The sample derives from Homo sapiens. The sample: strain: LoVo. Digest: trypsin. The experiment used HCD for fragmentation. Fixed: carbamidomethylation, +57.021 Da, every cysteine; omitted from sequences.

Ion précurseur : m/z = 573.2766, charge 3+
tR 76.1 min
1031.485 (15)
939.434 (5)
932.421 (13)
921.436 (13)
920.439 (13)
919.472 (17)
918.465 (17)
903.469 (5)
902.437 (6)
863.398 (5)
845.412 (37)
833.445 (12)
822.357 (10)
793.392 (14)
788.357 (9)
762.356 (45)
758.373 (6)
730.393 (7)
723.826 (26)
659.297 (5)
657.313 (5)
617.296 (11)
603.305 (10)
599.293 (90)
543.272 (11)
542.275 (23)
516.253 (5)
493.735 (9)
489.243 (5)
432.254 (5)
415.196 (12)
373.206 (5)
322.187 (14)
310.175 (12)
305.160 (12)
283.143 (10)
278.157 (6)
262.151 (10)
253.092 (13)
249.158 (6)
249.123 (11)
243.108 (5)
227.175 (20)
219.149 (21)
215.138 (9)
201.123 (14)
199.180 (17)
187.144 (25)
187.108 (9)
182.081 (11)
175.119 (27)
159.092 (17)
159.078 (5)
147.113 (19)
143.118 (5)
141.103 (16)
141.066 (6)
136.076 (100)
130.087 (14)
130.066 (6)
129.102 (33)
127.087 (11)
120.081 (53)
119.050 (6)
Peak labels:
ion	m/z
imm. F	120.081
imm. Y	136.076
internal GT-H2O	141.066
internal GT	159.078
y1	175.119
internal DH	253.092
a2	262.151
y2-NH3	305.160
y2	322.187
y4	542.275
y5	599.293
b11++	617.296
y11++	657.313
y6	762.356
y13++	788.357
y7	863.398
y8	920.439
y8 13C	921.436
b8-NH3	939.434
Putative peptide: [Carbamyl]-VFDHKQGTYGGYFR, 0.99
Formula: C79H108N22O22; Calculated monoisotopic mass: 1716.8009 Da; Bond coverage: 10 of 13